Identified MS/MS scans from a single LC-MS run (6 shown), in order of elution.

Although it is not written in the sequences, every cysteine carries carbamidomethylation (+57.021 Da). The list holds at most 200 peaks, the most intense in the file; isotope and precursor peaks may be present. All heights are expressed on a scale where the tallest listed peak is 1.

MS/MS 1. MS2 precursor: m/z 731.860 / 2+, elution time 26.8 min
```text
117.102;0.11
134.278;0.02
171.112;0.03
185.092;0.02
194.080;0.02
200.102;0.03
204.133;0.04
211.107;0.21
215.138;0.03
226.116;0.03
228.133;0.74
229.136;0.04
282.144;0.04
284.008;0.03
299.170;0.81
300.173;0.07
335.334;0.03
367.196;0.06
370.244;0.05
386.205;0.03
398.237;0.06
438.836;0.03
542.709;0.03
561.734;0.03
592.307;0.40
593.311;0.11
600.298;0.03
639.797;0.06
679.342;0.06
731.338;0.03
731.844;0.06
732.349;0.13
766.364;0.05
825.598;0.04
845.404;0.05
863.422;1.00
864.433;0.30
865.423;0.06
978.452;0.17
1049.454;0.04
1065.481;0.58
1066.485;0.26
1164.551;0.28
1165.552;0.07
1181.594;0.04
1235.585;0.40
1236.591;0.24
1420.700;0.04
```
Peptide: VQAVSDPSSPQYGK
Reliability: confident, 99%
Runners-up: nothing close
Explained intensity: 88%
Protein: Tripeptidyl-peptidase 1 (TPP1, O14773)
Order not fixed by the main ion series: V1-Q2, P10-Q11, G13-K14
Peak annotations: 171.112 (int(AV)); 185.092 (int(PS)); 200.102 (int(QA)); 204.133 (y2); 211.107 (b2-17); 226.116 (int(PQ)); 228.133 (b2); 229.136 (b2 isotope); 282.144 (b3-17); 299.170 (b3); 300.173 (b3 isotope); 367.196 (y3); 370.244 (a4); 386.205 (int(QAVS)); 398.237 (b4); 592.307 (y5); 593.311 (y5 isotope); 600.298 (b6); 679.342 (y6); 766.364 (y7); 845.404 (y8-18); 863.422 (y8); 864.433 (y8 isotope); 978.452 (y9); 1065.481 (y10); 1066.485 (y10 isotope); 1164.551 (y11); 1165.552 (y11 isotope); 1235.585 (y12); 1236.591 (y12 isotope)

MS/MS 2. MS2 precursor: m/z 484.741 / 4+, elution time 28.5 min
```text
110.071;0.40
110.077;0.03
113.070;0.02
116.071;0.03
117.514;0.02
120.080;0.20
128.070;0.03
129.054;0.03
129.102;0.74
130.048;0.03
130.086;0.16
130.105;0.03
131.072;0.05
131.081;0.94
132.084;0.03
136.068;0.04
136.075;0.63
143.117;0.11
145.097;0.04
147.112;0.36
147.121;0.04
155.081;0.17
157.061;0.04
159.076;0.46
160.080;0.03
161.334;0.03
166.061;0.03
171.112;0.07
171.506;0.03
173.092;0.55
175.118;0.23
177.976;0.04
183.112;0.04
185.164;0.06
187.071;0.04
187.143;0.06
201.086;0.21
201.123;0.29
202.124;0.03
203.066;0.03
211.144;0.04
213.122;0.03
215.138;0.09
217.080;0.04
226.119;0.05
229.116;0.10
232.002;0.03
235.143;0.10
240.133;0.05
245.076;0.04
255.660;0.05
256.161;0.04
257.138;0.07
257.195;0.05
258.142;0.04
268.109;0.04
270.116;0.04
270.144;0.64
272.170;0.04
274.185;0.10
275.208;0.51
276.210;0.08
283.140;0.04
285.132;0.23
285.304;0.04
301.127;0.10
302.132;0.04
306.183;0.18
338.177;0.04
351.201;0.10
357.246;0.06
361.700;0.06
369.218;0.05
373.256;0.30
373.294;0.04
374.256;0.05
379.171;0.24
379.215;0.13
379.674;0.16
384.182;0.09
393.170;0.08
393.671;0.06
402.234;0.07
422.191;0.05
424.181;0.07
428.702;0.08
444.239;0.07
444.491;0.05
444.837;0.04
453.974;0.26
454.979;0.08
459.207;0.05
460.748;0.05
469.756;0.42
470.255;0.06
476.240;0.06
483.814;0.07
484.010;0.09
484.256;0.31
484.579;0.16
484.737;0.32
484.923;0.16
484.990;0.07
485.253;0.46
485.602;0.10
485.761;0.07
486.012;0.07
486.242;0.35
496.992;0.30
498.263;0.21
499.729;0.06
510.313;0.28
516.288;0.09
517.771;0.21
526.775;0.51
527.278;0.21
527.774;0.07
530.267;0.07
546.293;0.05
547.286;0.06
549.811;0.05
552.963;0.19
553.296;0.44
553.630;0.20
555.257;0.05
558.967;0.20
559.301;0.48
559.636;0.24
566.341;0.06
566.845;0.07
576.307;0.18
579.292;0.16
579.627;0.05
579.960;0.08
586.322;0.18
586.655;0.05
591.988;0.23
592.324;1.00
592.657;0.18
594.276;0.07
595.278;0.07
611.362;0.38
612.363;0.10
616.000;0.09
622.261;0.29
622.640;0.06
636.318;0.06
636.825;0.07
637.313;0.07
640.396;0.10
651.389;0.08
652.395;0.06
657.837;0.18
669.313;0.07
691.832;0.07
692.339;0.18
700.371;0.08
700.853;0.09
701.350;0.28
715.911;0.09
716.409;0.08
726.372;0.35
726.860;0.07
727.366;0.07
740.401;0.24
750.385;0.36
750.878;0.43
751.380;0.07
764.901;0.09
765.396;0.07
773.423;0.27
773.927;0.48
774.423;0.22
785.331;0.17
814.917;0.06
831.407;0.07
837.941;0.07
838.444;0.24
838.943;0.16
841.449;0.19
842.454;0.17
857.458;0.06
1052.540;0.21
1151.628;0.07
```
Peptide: AEFHHYVGGPTETHVVR
Reliability: confident, 99%
Runners-up: nothing close
Explained intensity: 31%
Protein: Tripeptidyl-peptidase 1 (TPP1, O14773)
Order not fixed by the main ion series: A1-E2
Peak annotations: 110.071 (immonium H); 120.080 (immonium F); 136.075 (immonium Y); 173.092 (a2); 175.118 (y1); 201.086 (b2); 255.660 (y4^2); 256.161 (y4^2 isotope); 274.185 (y2); 306.183 (y5^2); 361.700 (y6-18^2); 373.256 (y3); 374.256 (y3 isotope); 393.170 (b6^2); 393.671 (b6^2 isotope); 422.191 (int(FHH)); 460.748 (y8-18^2); 469.756 (y8^2); 470.255 (y8^2 isotope); 484.737 (p^4); 484.990 (p^4 isotope); 498.263 (y9^2); 499.729 (b9^2); 510.313 (y4); 517.771 (y10-18^2); 526.775 (y10^2); 527.278 (y10^2 isotope); 530.267 (y14^3); 576.307 (y11^2); 579.292 (y15^3); 579.627 (y15^3 isotope); 579.960 (y15^3 2nd isotope); 594.276 (a5); 611.362 (y5); 612.363 (y5 isotope); 622.261 (b5); 657.837 (y12^2); 726.372 (y13^2); 740.401 (y6); 785.331 (b6); 841.449 (y7); 842.454 (y7 isotope); 1052.540 (y10); 1151.628 (y11)

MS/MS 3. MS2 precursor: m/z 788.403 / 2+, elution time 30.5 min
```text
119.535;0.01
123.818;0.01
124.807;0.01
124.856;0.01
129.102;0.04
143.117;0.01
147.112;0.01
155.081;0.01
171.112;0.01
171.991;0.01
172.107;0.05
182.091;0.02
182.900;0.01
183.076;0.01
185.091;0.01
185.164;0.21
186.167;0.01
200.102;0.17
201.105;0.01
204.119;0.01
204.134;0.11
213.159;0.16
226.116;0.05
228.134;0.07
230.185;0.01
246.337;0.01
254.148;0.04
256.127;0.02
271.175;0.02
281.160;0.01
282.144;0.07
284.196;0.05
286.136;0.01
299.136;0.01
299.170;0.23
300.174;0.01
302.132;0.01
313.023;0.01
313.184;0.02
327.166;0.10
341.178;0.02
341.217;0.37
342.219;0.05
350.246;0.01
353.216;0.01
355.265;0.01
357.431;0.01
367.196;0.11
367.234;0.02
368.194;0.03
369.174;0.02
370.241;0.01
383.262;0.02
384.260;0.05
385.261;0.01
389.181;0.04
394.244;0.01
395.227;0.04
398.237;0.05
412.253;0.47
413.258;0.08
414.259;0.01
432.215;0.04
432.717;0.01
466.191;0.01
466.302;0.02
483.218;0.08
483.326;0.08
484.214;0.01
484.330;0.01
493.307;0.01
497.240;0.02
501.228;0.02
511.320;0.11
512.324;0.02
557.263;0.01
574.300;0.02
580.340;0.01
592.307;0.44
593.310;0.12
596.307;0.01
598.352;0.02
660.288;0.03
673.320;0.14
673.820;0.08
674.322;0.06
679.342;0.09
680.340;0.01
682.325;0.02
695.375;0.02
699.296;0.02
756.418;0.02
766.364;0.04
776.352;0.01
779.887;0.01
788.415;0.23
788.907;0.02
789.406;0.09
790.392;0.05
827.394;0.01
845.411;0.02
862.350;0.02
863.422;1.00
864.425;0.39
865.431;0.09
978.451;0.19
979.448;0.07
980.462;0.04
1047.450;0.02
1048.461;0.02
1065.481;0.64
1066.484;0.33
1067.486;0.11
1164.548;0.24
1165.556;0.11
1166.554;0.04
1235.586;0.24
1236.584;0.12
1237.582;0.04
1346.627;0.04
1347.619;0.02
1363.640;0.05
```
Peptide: LVQAVSDPSSPQYGK
Reliability: confident, 99%
Runners-up: nothing close
Explained intensity: 85%
Protein: Tripeptidyl-peptidase 1 (TPP1, O14773)
Order not fixed by the main ion series: L1-V2, P11-Q12
Peak annotations: 129.102 (y1-18); 143.117 (int(AV-28)); 147.112 (y1); 171.112 (int(AV)); 172.107 (int(QA-28)); 185.091 (int(PS)); 185.164 (a2); 186.167 (a2 isotope); 200.102 (int(QA)); 201.105 (int(QA) isotope); 204.134 (y2); 213.159 (b2); 226.116 (int(PQ)); 228.134 (int(VQ)); 299.170 (int(VQA)); 300.174 (int(VQA) isotope); 302.132 (int(VSD)); 341.217 (b3); 342.219 (b3 isotope); 367.196 (y3); 369.174 (int(PSSP)); 384.260 (a4); 385.261 (a4 isotope); 389.181 (int(PQY)); 394.244 (b4-18); 395.227 (b4-17); 398.237 (int(VQAV)); 412.253 (b4); 413.258 (b4 isotope); 414.259 (b4 2nd isotope); 432.215 (y8^2); 432.717 (y8^2 isotope); 483.326 (a5); 484.330 (a5 isotope); 493.307 (b5-18); 511.320 (b5); 512.324 (b5 isotope); 580.340 (b6-18); 592.307 (y5); 593.310 (y5 isotope); 598.352 (b6); 673.320 (y13-18^2); 673.820 (y13-18^2 isotope); 674.322 (y13-18^2 2nd isotope); 679.342 (y6); 680.340 (y6 isotope); 682.325 (y13^2); 695.375 (b7-18); 766.364 (y7); 779.887 (p-17^2); 845.411 (y8-18); 863.422 (y8); 864.425 (y8 isotope); 865.431 (y8 2nd isotope); 978.451 (y9); 979.448 (y9 isotope); 1065.481 (y10); 1066.484 (y10 isotope); 1067.486 (y10 2nd isotope); 1164.548 (y11); 1165.556 (y11 isotope); 1166.554 (y11 2nd isotope); 1235.586 (y12); 1236.584 (y12 isotope); 1237.582 (y12 2nd isotope); 1346.627 (y13-17); 1347.619 (y13-17 isotope); 1363.640 (y13)

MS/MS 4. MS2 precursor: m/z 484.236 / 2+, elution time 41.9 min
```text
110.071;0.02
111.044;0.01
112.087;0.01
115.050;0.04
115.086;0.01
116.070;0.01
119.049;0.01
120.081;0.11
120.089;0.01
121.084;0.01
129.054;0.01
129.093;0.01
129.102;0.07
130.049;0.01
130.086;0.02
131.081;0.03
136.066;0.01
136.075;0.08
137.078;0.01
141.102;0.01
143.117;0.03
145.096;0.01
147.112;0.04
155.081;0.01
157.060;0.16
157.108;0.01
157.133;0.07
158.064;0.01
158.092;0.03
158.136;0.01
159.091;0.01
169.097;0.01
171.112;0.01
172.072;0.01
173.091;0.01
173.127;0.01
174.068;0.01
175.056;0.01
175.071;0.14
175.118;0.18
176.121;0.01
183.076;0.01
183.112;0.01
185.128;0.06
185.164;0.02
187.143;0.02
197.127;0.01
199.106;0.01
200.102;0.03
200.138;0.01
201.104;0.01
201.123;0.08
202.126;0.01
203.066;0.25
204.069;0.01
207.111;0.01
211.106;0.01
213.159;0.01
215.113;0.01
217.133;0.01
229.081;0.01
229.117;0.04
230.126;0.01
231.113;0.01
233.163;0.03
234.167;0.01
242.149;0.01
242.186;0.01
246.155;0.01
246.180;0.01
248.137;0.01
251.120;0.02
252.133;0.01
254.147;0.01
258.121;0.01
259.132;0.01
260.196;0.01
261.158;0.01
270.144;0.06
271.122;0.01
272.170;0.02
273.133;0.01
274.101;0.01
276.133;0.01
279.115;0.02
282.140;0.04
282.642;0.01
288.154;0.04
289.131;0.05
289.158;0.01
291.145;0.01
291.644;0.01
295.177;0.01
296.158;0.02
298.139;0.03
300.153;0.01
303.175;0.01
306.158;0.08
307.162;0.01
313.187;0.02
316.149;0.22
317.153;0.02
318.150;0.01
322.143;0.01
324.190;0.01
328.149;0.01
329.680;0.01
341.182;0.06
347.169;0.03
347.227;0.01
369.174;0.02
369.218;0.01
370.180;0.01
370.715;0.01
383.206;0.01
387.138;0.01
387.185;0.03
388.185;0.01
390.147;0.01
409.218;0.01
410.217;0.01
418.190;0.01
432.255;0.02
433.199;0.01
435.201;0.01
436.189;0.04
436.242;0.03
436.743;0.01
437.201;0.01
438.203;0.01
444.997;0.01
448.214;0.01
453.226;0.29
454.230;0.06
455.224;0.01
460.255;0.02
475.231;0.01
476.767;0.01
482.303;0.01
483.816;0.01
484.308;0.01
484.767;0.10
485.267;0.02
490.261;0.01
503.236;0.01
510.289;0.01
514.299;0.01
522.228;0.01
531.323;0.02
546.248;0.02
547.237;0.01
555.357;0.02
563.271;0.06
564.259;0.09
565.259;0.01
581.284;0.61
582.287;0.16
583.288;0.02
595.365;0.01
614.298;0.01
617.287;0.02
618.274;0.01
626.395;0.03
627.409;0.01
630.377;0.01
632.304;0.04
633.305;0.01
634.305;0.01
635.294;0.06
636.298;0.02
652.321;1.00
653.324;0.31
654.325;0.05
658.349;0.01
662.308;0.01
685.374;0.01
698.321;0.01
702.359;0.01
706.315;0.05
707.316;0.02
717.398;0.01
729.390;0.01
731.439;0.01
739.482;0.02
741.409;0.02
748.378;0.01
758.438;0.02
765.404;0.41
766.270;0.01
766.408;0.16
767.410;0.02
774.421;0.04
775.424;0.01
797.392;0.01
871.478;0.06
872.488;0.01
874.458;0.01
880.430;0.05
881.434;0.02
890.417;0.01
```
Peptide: SDLAQFMR
Reliability: confident, 99%
Runners-up: nothing close
Explained intensity: 72%
Protein: Tripeptidyl-peptidase 1 (TPP1, O14773)
Order not fixed by the main ion series: none
Peak annotations: 112.087 (immonium R-17); 120.081 (immonium F); 121.084 (immonium F isotope); 157.108 (y1-18); 157.133 (int(LA-28)); 158.092 (y1-17); 158.136 (int(LA-28) isotope); 175.071 (a2); 175.118 (y1); 176.121 (y1 isotope); 185.128 (int(LA)); 200.102 (int(AQ)); 201.104 (int(AQ) isotope); 201.123 (int(DL-28)); 202.126 (int(DL-28) isotope); 203.066 (b2); 204.069 (b2 isotope); 229.117 (int(DL)); 248.137 (int(QF-28)); 251.120 (int(FM-28)); 276.133 (int(QF)); 279.115 (int(FM)); 288.154 (a3); 289.131 (y2-17); 289.158 (a3 isotope); 291.145 (y4^2); 298.139 (b3-18); 300.153 (int(DLA)); 306.158 (y2); 307.162 (y2 isotope); 313.187 (int(LAQ)); 316.149 (b3); 317.153 (b3 isotope); 318.150 (y5-17^2); 347.169 (int(AQF)); 369.174 (b4-18); 370.180 (b4-18 isotope); 383.206 (y6^2); 387.185 (b4); 388.185 (b4 isotope); 453.226 (y3); 454.230 (y3 isotope); 460.255 (int(LAQF)); 475.231 (p-18^2); 563.271 (y4-18); 564.259 (y4-17); 565.259 (y4-17 isotope); 581.284 (y4); 582.287 (y4 isotope); 583.288 (y4 2nd isotope); 635.294 (y5-17); 636.298 (y5-17 isotope); 652.321 (y5); 653.324 (y5 isotope); 654.325 (y5 2nd isotope); 662.308 (b6); 748.378 (y6-17); 765.404 (y6); 766.408 (y6 isotope); 767.410 (y6 2nd isotope); 880.430 (y7); 881.434 (y7 isotope)

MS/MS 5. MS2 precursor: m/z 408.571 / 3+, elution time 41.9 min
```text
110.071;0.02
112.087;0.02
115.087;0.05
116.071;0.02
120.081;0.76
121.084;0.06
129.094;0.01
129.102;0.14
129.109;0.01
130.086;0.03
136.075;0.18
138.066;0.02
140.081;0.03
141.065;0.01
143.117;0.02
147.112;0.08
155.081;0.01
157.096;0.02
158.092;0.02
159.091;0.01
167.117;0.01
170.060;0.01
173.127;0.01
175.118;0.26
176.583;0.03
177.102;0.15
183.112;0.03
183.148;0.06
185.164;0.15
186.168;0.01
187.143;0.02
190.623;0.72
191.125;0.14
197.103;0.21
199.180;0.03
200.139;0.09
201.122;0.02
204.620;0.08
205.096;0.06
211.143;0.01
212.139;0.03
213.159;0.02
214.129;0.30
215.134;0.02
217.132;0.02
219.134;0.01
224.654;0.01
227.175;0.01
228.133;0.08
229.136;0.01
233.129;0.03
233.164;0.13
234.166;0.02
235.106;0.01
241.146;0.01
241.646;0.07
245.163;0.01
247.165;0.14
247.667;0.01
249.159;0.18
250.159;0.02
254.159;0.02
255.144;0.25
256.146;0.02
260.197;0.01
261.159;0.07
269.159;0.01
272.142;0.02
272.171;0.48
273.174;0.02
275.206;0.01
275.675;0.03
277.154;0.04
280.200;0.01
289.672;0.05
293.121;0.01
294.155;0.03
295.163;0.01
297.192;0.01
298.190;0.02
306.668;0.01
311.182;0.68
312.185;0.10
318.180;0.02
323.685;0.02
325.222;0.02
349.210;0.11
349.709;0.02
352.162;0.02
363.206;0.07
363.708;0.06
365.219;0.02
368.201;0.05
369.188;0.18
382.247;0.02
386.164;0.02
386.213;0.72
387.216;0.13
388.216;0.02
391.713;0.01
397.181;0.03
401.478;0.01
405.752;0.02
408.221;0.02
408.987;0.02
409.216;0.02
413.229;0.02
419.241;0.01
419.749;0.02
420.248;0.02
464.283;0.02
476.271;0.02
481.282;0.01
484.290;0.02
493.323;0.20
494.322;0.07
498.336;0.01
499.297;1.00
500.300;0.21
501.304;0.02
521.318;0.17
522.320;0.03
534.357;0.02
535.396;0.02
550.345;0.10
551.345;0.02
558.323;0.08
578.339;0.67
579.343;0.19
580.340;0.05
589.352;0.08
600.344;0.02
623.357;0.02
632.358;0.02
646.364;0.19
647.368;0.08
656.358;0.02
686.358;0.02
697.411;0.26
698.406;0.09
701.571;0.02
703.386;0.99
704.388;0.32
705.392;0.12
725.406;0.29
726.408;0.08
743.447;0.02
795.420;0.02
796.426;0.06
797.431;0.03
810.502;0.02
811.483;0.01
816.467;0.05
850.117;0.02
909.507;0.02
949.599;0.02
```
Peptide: GRPPLGFLNPR
Reliability: confident, 99%
Runners-up: nothing close
Explained intensity: 73%
Protein: Tripeptidyl-peptidase 1 (TPP1, O14773)
Order not fixed by the main ion series: G1-R2
Peak annotations: 112.087 (immonium R-17); 120.081 (immonium F); 121.084 (immonium F isotope); 158.092 (y1-17); 175.118 (y1); 177.102 (int(GF-28)); 183.148 (int(PL-28)); 197.103 (b2-17); 200.139 (int(LN-28)); 204.620 (b4^2); 205.096 (int(GF)); 211.143 (int(PL)); 214.129 (b2); 215.134 (b2 isotope); 228.133 (int(LN)); 229.136 (int(LN) isotope); 254.159 (y2-18); 255.144 (y2-17); 256.146 (y2-17 isotope); 261.159 (b5^2); 272.171 (y2); 273.174 (y2 isotope); 289.672 (b6^2); 294.155 (b3-17); 311.182 (b3); 312.185 (b3 isotope); 318.180 (int(LGF)); 323.685 (y5^2); 363.206 (b7^2); 363.708 (b7^2 isotope); 365.219 (int(PPLG)); 368.201 (y3-18); 369.188 (y3-17); 386.213 (y3); 387.216 (y3 isotope); 388.216 (y3 2nd isotope); 419.749 (b8^2); 420.248 (b8^2 isotope); 493.323 (a5); 494.322 (a5 isotope); 499.297 (y4); 500.300 (y4 isotope); 501.304 (y4 2nd isotope); 521.318 (b5); 522.320 (b5 isotope); 550.345 (a6); 551.345 (a6 isotope); 578.339 (b6); 579.343 (b6 isotope); 646.364 (y5); 647.368 (y5 isotope); 686.358 (y6-17); 697.411 (a7); 703.386 (y6); 704.388 (y6 isotope); 705.392 (y6 2nd isotope); 725.406 (b7); 726.408 (b7 isotope); 816.467 (y7)

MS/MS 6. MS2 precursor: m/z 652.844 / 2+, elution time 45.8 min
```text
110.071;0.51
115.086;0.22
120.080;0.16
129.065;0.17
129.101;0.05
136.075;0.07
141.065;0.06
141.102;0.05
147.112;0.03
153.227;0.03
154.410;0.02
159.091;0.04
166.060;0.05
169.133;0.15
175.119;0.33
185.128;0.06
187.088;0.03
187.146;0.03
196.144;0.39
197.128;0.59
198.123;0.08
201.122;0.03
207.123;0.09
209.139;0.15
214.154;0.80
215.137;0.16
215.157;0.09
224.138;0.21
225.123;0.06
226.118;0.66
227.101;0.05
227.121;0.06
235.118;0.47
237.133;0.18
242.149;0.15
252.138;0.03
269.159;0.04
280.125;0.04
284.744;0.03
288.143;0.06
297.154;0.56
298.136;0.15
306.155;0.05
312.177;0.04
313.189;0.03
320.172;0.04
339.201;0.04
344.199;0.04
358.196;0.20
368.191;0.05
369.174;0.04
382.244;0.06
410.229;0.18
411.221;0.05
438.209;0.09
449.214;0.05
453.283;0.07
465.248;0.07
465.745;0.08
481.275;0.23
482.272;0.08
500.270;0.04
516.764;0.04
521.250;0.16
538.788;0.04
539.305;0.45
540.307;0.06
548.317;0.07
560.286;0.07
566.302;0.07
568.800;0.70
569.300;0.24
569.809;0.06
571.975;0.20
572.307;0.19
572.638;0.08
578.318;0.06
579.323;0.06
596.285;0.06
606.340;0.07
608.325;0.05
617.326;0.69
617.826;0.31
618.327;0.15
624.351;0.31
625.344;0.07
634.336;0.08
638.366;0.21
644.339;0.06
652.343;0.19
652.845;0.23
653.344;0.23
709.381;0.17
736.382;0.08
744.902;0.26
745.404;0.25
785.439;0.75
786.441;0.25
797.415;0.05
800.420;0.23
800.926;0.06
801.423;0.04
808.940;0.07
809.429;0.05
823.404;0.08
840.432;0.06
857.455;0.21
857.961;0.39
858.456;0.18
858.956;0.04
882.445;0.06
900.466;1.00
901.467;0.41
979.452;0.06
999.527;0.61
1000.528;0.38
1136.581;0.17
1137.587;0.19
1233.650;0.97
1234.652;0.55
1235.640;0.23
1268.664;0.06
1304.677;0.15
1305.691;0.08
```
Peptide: APHVDFVGGLHR
Reliability: confident, 99%
Runners-up: nothing close
Explained intensity: 47%
Protein: Tripeptidyl-peptidase 1 (TPP1, O14773)
Order not fixed by the main ion series: G9-L10
Peak annotations: 110.071 (immonium H); 120.080 (immonium F); 141.102 (a2); 175.119 (y1); 288.143 (b3-18); 306.155 (b3); 312.177 (y2); 449.214 (int(PHVD)); 500.270 (y9^2); 539.305 (y5); 540.307 (y5 isotope); 560.286 (y10-17^2); 568.800 (y10^2); 569.300 (y10^2 isotope); 596.285 (int(PHVDF)); 608.325 (y11-18^2); 617.326 (y11^2); 617.826 (y11^2 isotope); 618.327 (y11^2 2nd isotope); 638.366 (y6); 644.339 (p-17^2); 652.845 (p^2); 653.344 (p^2 isotope); 785.439 (y7); 786.441 (y7 isotope); 823.404 (b8); 900.466 (y8); 901.467 (y8 isotope); 999.527 (y9); 1000.528 (y9 isotope); 1136.581 (y10); 1137.587 (y10 isotope); 1233.650 (y11); 1234.652 (y11 isotope); 1304.677 (p); 1305.691 (p isotope)

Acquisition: The origin of the sample is Homo sapiens. Peptide fragmentation: HCD.